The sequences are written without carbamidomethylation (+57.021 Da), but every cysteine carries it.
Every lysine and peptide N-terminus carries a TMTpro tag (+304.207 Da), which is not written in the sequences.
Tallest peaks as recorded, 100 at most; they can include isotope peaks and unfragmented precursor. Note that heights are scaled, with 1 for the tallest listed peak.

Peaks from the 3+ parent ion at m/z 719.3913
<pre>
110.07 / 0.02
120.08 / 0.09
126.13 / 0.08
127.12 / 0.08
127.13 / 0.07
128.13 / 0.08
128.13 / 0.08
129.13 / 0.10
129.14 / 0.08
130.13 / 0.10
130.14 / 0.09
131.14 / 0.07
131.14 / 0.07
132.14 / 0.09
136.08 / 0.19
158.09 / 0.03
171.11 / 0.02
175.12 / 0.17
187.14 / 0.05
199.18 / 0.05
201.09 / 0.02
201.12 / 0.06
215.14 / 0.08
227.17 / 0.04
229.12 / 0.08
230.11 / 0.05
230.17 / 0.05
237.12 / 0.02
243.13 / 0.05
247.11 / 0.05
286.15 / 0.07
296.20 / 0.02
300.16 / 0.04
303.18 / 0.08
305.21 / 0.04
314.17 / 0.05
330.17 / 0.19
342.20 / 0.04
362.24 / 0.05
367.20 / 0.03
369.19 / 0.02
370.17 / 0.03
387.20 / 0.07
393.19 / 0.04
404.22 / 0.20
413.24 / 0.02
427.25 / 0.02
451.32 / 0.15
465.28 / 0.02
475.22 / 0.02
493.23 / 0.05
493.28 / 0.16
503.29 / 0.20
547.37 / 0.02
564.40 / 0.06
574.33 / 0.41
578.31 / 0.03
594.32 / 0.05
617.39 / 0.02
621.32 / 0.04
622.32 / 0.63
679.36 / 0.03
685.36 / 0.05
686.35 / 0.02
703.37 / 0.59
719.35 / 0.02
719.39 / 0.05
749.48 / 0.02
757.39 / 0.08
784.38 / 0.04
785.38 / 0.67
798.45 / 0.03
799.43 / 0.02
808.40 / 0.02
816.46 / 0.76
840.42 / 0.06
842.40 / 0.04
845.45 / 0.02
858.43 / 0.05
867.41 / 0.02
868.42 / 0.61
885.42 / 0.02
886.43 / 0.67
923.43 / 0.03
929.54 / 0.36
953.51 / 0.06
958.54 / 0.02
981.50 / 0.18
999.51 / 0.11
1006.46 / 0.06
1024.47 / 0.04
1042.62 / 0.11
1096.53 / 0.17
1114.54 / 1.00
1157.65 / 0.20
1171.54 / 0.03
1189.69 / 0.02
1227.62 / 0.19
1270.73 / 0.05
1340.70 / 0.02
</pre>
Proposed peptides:
* GMEYTLDLLLEAVTQR (99%)
Formula: C89[13C]7H159N21[15N]2O30S
Error: +0.1 ppm
Cleavages seen: 15 of 15
Measured neutral mass: 2155.152 Da
Stretches of unproven order: none
Ion assignments:
y1: 175.12
y2: 303.18
y3: 404.22
y4: 503.29
y5: 574.33
y6: 703.37
y7: 816.46
y8: 929.54
y9: 1042.62
y10: 1157.65
y11: 1270.73
b1: 362.24
b2: 493.28
b3: 622.32
b4: 785.38
b5: 886.43
b6: 999.51
b7: 1114.54
b8: 1227.62
b9: 1340.70
y1-NH3: 158.09
y2-NH3: 286.15
y3-NH3: 387.20
y6-H2O: 685.36
y6-NH3: 686.35
y7-H2O: 798.45
y7-NH3: 799.43
b5-H2O: 868.42
b6-H2O: 981.50
b7-H2O: 1096.53
a3: 594.32
a4: 757.39
a5: 858.43
precursor^3+: 719.39
int(AV): 171.11
int(TL-CO): 187.14
int(LL-CO): 199.18
int(EA): 201.09
int(VT): 201.12
int(TL): 215.14
int(LL): 227.17
int(LD): 229.12
int(TQ): 230.11
int(LE): 243.13
int(EAV): 300.16
int(LEA): 314.17
int(TLD): 330.17
int(LDL): 342.20
int(LEAV): 413.24
int(LLEA): 427.25
int(YTLD): 493.23
immonium Y: 136.08
tag ion: 305.21
reporter ion: 126.13
reporter ion: 127.12
reporter ion: 127.13
reporter ion: 128.13
reporter ion: 128.13
reporter ion: 129.13
reporter ion: 129.14
reporter ion: 130.13
reporter ion: 130.14
reporter ion: 131.14
reporter ion: 131.14
reporter ion: 132.14

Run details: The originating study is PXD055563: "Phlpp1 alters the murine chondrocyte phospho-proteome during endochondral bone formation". Organism: Mus musculus. The sample: material: chondrocytes; extract: total protein (unenriched); fraction: 03. The sample was digested using trypsin. The mass spectrometer was Orbitrap Fusion Lumos.